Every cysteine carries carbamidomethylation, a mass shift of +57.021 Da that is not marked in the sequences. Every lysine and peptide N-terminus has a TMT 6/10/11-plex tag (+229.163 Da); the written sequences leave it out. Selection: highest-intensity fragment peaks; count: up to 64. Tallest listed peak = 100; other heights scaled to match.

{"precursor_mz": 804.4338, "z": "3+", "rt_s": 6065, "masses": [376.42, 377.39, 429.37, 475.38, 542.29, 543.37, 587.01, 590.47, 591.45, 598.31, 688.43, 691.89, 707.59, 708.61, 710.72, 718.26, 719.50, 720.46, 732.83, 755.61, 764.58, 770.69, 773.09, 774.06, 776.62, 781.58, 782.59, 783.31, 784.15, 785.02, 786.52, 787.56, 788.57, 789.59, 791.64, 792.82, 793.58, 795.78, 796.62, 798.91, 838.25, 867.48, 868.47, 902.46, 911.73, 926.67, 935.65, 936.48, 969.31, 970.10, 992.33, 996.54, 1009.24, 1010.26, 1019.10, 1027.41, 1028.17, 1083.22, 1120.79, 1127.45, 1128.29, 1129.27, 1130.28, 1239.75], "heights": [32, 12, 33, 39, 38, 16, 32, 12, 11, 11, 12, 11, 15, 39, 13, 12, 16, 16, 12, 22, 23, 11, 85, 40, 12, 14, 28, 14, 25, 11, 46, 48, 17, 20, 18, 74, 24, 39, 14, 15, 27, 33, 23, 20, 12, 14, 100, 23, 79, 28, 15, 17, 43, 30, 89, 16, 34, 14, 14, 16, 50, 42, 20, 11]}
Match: no confident match

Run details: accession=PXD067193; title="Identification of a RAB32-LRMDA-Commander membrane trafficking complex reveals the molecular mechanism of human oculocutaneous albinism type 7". organism=Homo sapiens. Sample conditions: material: GFP-trap pulldown from cultured cells; treatment: GFP-trap pull-down; method: TMT 10plex, high-pH fractionated, SPS-MS3, Proteome Discoverer result file. Proteolysis: trypsin. Fragmented using CID. The fragment scans are low resolution (about ±0.5 m/z).